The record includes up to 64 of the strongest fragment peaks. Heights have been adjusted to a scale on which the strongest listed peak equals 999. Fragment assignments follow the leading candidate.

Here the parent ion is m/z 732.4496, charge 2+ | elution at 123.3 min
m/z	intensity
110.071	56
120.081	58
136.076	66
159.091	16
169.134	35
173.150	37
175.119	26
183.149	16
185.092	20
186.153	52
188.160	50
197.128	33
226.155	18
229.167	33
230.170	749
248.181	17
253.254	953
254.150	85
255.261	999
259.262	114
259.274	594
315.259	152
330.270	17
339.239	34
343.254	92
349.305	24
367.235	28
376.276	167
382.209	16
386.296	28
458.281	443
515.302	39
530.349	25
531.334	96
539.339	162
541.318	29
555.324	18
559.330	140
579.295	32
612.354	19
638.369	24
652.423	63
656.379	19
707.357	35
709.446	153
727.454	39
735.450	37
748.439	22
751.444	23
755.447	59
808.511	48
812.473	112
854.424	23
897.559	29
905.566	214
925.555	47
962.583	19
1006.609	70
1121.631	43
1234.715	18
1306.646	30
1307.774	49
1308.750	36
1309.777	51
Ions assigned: imm Y (136.076); cleaved tag (230.170); int(PVG) (254.150); a1 (315.259); b1 (343.254); int(PVGL) (367.235); y1 (376.276); b2 (458.281); a3 (531.334); y2 (539.339); b3-H2O (541.318); b3 (559.330); b4-H2O (638.369); y3 (652.423); b4 (656.379); y4 (709.446); a5 (727.454); b5 (755.447); y5 (808.511); b6 (812.473); a7 (897.559); y6 (905.566); b7 (925.555); y7 (1006.609); y8 (1121.631)
Suggested sequence: (tmt)-IDTPVGLYK(tmt)
Match probability: 50%
Also possible: (tmt)-LDTPVGLYK(tmt) (confidence 50%)
These differ only by I and L, which have the same mass.
Measured neutral mass: 1462.885 Da

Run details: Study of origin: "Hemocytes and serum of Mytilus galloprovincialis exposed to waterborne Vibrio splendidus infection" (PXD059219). Origin (species): Mytilus galloprovincialis. Sample details: run type: fraction series; material: hemocytes; tmt mix: 5 control and 5 Vibrio splendidus infected pools; fraction: high pH fraction 6. Enzyme: trypsin. Acquisition instrument: LTQ Orbitrap Elite.